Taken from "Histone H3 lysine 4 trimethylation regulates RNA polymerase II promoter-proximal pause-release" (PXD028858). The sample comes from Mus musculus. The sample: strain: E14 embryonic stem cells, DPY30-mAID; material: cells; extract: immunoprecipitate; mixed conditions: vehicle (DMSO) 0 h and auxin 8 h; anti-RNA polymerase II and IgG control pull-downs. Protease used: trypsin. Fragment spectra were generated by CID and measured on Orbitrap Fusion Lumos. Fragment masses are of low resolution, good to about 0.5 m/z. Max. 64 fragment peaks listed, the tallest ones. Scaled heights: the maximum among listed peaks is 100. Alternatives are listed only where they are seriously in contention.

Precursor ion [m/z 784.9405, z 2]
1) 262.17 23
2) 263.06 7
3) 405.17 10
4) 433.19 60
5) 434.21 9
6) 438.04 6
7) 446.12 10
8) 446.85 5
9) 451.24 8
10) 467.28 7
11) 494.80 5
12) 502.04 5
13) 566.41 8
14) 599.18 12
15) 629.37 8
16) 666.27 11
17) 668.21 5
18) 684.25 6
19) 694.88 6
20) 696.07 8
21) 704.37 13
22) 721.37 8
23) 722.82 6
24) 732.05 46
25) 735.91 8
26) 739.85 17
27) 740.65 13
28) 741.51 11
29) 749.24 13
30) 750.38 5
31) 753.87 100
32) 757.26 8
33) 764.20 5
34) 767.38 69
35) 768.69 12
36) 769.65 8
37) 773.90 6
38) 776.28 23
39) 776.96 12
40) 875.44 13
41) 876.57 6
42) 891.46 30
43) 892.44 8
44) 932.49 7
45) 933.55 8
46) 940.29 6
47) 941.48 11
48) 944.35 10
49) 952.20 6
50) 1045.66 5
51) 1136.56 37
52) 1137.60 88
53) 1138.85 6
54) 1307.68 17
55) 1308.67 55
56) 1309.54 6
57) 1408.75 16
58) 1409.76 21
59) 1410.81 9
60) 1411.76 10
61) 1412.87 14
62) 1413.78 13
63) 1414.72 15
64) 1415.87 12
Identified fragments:
- y2 +SR, 262.17
- y8, 940.29
- y10 +PV, 1136.56
- b1 +[TMTpro]-Q, 433.19
- b3 +PV, 629.37
- b6 +GFV, 932.49
- b7 +I, 1045.66
- b9 +FD, 1307.68
- b4-H2O, 668.21
- a1, 405.17
- b1 isotope, 434.21
Top hit: [TMTpro]-QPVGFVIFDSR - near certain
Modifications: a TMTpro tag on the N-terminus | Elemental formula: C67[13C]7H114N16[15N]2O19 | Precursor error: -1.2 ppm | Cleavages seen: 5 of 10 | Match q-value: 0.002 | From protein: RNA-binding protein with multiple splicing 2 (Rbpms2, Q8VC52) | Residues: 62-72 | Precursor neutral mass: 1567.866 Da